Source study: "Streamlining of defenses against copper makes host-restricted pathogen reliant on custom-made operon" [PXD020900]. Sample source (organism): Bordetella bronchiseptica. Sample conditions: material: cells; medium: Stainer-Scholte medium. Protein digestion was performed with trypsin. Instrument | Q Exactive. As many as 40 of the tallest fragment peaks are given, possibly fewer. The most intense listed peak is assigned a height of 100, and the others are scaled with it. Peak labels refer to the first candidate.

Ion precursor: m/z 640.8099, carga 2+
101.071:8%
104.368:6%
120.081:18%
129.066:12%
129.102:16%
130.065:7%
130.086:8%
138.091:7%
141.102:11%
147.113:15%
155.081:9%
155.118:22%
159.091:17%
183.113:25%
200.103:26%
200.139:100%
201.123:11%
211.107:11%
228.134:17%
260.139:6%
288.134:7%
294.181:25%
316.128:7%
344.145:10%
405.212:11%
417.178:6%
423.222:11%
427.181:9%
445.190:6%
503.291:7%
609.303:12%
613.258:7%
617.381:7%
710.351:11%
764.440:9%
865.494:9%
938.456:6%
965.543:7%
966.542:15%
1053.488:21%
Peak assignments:
| m/z | ion |
|---|---|
| 120.081 | F immonium |
| 129.102 | y1-18 |
| 130.086 | y1-17 |
| 147.113 | y1 |
| 159.091 | W immonium |
| 200.139 | a2 |
| 211.107 | b2-17 |
| 228.134 | b2 |
| 260.139 | internal-TW-28 |
| 288.134 | internal-TW |
| 294.181 | y2 |
| 316.128 | internal-WE |
| 344.145 | internal-LDD |
| 405.212 | y3-18 |
| 417.178 | internal-TWE |
| 423.222 | y3 |
| 445.190 | internal-DDLT |
| 609.303 | y4 |
| 710.351 | y5 |
| 938.456 | y7 |
| 1053.488 | y8 |
Best hit: NLDDLTWEFK (firm, 99%)
Chemical formula: C59H85N13O19
Theoretical neutral mass: 1279.6085 Da
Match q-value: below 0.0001
Order not fixed by the main ion series: N1-L2, D4-L5